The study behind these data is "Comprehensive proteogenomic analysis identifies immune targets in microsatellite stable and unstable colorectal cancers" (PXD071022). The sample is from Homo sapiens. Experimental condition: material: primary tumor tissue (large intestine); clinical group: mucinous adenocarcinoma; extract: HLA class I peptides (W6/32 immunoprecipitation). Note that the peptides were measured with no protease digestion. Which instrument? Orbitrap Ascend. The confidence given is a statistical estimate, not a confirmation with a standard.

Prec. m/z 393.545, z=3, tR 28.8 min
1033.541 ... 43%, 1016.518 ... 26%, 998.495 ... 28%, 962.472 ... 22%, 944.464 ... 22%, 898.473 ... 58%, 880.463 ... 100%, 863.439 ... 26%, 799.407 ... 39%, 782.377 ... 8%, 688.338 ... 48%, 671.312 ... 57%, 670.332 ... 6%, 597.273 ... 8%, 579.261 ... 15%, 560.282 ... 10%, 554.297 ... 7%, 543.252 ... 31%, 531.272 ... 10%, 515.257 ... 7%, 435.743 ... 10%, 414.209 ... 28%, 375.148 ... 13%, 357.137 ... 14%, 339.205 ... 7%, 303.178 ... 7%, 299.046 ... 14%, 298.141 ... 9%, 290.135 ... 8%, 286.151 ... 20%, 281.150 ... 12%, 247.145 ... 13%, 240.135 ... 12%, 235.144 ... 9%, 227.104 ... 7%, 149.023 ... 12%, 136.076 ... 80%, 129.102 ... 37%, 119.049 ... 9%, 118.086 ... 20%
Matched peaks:
118.086,y1+ +V
281.150,y2+ +Y
286.151,b2+ +RE
414.209,b3+ +Q
543.252,b4+ +E
671.312,b5+ +Q
799.407,b6+ +K
898.473,b7+ +V
531.272,b8++ +Y
782.377,b6-NH3+
880.463,b7-H2O+
515.257,a4+
136.076,imm(Y)
What it could be:
#1 REQEQKVYV (99%)
Modified residues: none
Formula: C51H83N15O17
Theoretical neutral mass: 1177.6091 Da
Backbone bonds with an ion: 7 of 8
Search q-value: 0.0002
Protein: NADPH-dependent diflavin oxidoreductase 1 (NDOR1, Q9UHB4)
Species: Homo sapiens
Neutral mass: 1177.613 Da
Order not fixed by the main ion series: R1-E2